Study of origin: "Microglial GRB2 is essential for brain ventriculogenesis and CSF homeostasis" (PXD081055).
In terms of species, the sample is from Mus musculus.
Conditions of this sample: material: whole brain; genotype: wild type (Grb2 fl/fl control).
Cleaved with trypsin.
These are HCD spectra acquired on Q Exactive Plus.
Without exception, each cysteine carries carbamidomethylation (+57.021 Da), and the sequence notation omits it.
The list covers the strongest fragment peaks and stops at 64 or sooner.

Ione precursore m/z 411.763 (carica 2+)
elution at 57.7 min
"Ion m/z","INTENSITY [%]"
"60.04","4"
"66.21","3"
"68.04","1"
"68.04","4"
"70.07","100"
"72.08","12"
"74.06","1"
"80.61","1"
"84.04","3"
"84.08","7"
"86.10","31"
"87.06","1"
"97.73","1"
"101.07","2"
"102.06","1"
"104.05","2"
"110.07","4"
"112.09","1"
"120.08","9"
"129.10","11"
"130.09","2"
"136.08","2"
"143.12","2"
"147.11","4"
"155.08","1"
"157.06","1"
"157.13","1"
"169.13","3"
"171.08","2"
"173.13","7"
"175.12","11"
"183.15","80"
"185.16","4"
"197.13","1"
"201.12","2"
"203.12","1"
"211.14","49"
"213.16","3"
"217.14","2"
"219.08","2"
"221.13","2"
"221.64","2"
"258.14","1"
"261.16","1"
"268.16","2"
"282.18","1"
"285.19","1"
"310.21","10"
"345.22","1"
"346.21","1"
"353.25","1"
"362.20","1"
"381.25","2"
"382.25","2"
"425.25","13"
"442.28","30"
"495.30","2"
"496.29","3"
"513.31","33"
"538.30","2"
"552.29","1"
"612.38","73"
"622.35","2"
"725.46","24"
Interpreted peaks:
- y(1) +R, 175.12
- y(3) +GI, 345.22
- y(4) +P, 442.28
- y(4)++, 221.64
- y(5) +A, 513.31
- y(6) +V, 612.38
- y(7) +L, 725.46
- b(2) +PL, 211.14
- b(3) +V, 310.21
- b(4) +A, 381.25
- y(4)-NH3, 425.25
- y(5)-NH3, 496.29
- a(2), 183.15
- a(4), 353.25
- int(PG), 155.08
- int(LV-CO), 185.16
- int(LV), 213.16
- int(VAP), 268.16
- imm(P), 70.07
- imm(V), 72.08
- imm(L/I), 86.10
- imm(R-NH3), 112.09
Peptide call: PLVAPGIR (90%); LPVPLQR (10%)
Modifications: none
Chemical formula: C38H67N11O9
Matched intensity: 82%
Precursor neutral mass: 821.511 Da
Order not shown by the fragments: G6-I7